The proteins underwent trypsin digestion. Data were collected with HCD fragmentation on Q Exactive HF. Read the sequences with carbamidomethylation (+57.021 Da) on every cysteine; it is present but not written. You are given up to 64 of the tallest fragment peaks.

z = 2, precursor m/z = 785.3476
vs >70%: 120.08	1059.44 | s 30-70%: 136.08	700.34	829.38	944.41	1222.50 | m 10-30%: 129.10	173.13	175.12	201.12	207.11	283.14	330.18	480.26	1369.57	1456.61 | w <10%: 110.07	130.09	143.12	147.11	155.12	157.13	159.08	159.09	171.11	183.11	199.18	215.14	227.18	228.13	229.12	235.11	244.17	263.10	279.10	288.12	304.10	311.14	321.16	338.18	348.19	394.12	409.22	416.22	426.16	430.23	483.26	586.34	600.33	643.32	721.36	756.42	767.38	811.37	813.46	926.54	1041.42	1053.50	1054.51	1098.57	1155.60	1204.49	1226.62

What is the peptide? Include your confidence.
LSFYDDEGYAAYR
Certainty: 99%

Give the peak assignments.
imm. F = 120.08, imm. Y = 136.08, a2 = 173.13, y1 = 175.12, b2-18 = 183.11, b2 = 201.12, internal-SF-28 = 207.11, internal-SF = 235.11, internal-YD = 279.10, internal-FY-28 = 283.14, internal-FY = 311.14, y2-17 = 321.16, b3-18 = 330.18, y2 = 338.18, b3 = 348.19, internal-YDD = 394.12, y3 = 409.22, internal-FYD = 426.16, y4 = 480.26, y5 = 643.32, y6 = 700.34, y7-18 = 811.37, y7 = 829.38, y8 = 944.41, y9-18 = 1041.42, y9 = 1059.44, y10-18 = 1204.49, y10 = 1222.50, y11 = 1369.57, y12 = 1456.61

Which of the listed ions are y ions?
y1, y2, y3, y4, y5, y6, y7, y8, y9, y10, y11 and y12.

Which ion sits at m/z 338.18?
The peak at m/z 338.18 belongs to y2, i.e. the last 2 residues (YR), charge 1+.

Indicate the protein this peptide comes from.
Translocon-associated protein subunit delta (pdam_00010945, A0A3M6UH72, Pocillopora damicornis), residues 119 to 131 (shared; other genes: 1).